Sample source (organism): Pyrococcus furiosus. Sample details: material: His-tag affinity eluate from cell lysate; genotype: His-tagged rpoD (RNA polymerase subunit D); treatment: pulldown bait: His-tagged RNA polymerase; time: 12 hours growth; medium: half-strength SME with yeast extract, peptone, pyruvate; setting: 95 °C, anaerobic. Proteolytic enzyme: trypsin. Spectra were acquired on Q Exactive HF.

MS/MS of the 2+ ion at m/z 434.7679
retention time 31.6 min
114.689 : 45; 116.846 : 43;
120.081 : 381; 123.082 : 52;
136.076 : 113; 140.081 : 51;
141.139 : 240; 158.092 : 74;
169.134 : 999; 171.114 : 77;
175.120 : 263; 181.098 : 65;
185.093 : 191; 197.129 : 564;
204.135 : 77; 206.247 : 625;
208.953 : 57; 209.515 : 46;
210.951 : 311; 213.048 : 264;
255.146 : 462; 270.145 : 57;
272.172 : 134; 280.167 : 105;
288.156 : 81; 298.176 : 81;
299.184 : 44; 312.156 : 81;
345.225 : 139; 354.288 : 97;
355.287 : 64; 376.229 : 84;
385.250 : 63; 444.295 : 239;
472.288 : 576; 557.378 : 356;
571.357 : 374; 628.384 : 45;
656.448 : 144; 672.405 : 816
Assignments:
175.120,y1 +R
345.225,y3 +GI
444.295,y4 +V
557.378,y5 +L
656.448,y6 +V
312.156,b3 +DPV
158.092,y1-NH3
185.093,a2
Hits:
#1 DPVLVGIR (very high, 99%)
Modifications: none; Calculated monoisotopic mass: 867.5178 Da; Mass error: +4.0 ppm; Explained intensity: 17%; Bond coverage: 5 of 7; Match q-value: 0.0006; Source protein: tRNA(Ile2) 2-agmatinylcytidine synthetase TiaS (tiaS, A0A5C0XU96); Location: 211-218; Order taken from the database: D1-P2, G6-I7